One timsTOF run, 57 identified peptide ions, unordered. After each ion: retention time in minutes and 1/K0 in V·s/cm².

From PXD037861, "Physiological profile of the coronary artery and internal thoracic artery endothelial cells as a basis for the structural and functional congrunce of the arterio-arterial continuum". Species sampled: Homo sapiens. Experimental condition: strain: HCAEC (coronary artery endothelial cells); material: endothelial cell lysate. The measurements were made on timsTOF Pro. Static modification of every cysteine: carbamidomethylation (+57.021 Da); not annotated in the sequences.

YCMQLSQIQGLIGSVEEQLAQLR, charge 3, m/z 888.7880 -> 1/K0 1.152, RT 47.3 min
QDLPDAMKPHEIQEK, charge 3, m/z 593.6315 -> 1/K0 0.907, RT 14.9 min
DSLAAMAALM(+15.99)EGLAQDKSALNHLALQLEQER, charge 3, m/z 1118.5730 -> 1/K0 1.200, RT 47.9 min
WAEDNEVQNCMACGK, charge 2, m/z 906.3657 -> 1/K0 1.087, RT 16.5 min
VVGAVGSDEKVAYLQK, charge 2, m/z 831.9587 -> 1/K0 1.152, RT 16.7 min
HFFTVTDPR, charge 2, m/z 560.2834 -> 1/K0 0.918, RT 16.9 min
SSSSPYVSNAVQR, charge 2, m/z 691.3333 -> 1/K0 0.997, RT 11.7 min
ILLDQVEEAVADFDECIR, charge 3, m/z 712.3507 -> 1/K0 0.990, RT 46.6 min
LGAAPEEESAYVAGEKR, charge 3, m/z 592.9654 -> 1/K0 0.900, RT 14.5 min
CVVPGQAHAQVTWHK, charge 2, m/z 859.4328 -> 1/K0 1.128, RT 14.2 min
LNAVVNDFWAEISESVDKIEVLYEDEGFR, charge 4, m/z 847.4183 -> 1/K0 1.023, RT 47.3 min
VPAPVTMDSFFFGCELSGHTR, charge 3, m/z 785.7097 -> 1/K0 1.023, RT 36.9 min
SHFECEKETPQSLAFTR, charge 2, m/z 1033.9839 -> 1/K0 1.210, RT 17.0 min
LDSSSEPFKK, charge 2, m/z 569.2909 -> 1/K0 0.910, RT 9.8 min
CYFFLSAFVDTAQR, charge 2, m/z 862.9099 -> 1/K0 1.111, RT 41.4 min
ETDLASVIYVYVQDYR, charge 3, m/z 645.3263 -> 1/K0 0.957, RT 45.3 min
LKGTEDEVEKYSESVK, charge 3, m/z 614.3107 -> 1/K0 0.910, RT 14.9 min
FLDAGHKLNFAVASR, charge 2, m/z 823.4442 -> 1/K0 1.097, RT 21.6 min
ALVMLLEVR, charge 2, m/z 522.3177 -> 1/K0 0.873, RT 33.0 min
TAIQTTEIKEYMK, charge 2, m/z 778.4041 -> 1/K0 1.093, RT 19.9 min
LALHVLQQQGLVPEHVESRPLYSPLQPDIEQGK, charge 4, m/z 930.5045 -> 1/K0 1.077, RT 30.5 min
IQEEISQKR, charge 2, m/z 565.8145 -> 1/K0 0.919, RT 7.7 min
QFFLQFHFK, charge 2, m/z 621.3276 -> 1/K0 0.950, RT 32.2 min
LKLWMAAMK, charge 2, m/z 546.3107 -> 1/K0 0.885, RT 24.9 min
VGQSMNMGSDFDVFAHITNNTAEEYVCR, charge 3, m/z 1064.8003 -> 1/K0 1.060, RT 36.8 min
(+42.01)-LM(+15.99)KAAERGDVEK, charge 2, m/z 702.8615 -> 1/K0 0.998, RT 14.3 min
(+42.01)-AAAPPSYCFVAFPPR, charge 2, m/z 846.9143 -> 1/K0 1.115, RT 36.7 min
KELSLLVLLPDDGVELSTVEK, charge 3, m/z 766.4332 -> 1/K0 0.954, RT 39.6 min
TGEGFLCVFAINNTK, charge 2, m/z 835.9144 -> 1/K0 1.097, RT 35.1 min
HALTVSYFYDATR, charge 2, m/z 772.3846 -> 1/K0 1.059, RT 24.8 min
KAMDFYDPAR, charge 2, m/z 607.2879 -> 1/K0 0.920, RT 16.2 min
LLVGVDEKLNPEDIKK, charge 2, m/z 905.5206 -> 1/K0 1.185, RT 21.9 min
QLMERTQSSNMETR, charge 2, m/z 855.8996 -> 1/K0 1.086, RT 16.5 min
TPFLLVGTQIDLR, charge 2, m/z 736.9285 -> 1/K0 1.070, RT 36.5 min
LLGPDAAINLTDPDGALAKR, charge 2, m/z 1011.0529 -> 1/K0 1.219, RT 29.5 min
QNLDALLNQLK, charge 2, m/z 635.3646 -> 1/K0 0.975, RT 32.3 min
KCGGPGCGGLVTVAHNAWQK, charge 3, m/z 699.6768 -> 1/K0 1.024, RT 18.2 min
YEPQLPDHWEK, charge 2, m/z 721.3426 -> 1/K0 0.990, RT 19.9 min
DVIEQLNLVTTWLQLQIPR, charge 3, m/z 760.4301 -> 1/K0 1.000, RT 47.5 min
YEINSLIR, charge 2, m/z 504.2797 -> 1/K0 0.862, RT 22.8 min
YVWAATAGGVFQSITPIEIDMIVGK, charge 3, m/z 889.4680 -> 1/K0 1.166, RT 46.8 min
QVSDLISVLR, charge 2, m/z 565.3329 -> 1/K0 0.872, RT 30.2 min
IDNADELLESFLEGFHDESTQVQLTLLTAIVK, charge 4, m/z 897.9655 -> 1/K0 1.101, RT 47.5 min
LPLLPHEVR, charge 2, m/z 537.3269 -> 1/K0 0.887, RT 19.1 min
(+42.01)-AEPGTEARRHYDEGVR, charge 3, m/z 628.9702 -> 1/K0 0.975, RT 14.0 min
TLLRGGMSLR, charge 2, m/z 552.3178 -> 1/K0 0.882, RT 26.8 min
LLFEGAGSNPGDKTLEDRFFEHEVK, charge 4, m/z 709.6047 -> 1/K0 0.963, RT 29.0 min
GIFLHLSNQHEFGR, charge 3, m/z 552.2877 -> 1/K0 0.874, RT 22.2 min
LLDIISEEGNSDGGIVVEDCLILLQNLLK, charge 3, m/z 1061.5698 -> 1/K0 1.232, RT 47.3 min
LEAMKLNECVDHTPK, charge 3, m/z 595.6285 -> 1/K0 0.891, RT 15.3 min
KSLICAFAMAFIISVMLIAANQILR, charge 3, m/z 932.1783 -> 1/K0 1.220, RT 47.8 min
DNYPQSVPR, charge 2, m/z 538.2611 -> 1/K0 0.876, RT 11.5 min
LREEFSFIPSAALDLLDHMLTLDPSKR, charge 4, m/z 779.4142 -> 1/K0 1.050, RT 46.9 min
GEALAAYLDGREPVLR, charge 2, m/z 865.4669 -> 1/K0 1.170, RT 27.9 min
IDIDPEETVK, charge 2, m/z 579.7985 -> 1/K0 0.918, RT 18.7 min
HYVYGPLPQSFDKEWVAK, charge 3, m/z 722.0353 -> 1/K0 0.977, RT 26.7 min
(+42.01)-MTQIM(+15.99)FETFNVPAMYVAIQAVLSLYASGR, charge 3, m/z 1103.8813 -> 1/K0 1.225, RT 47.2 min